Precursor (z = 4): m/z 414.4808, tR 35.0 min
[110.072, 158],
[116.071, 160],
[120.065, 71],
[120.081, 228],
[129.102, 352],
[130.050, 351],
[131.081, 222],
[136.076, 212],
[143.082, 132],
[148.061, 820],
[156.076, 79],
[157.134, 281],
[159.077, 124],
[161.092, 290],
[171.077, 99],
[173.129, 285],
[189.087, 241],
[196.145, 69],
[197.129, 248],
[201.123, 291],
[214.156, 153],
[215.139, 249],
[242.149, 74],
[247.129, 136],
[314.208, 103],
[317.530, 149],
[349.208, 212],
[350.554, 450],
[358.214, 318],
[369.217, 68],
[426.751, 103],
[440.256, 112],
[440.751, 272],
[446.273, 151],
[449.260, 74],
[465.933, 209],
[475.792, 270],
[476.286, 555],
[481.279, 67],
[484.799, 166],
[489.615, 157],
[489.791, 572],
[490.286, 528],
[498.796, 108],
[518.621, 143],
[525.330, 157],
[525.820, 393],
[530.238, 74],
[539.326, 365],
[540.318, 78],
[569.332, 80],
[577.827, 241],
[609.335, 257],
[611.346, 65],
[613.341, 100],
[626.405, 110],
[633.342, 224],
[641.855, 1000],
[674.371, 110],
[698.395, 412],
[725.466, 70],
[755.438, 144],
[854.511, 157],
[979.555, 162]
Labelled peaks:
120.065	y1
120.081	imm(F)
136.076	imm(Y)
161.092	a2
171.077	b2-H2O
189.087	b2
201.123	y2-H2O
369.217	y6^2
446.273	y4
465.933	y11^3
489.615	y12^3
518.621	y13^3
577.827	y9^2
609.335	y5
633.342	y10-NH3^2
641.855	y10^2
698.395	y11^2
Proposed peptides:
* TSAIQNRFKYARVT - confident, 99%
Modified residues: none | From protein: ATP-citrate synthase (ACLY, P53396) | Organism: Homo sapiens

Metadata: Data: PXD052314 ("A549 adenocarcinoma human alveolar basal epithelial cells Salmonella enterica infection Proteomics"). Species listed for the study: Escherichia coli and Homo sapiens. Recorded for this sample: strain: A549; material: cells. The experiment did not involve protease digestion of the sample. The spectra come from Orbitrap Exploris 480, and fragmentation was by HCD.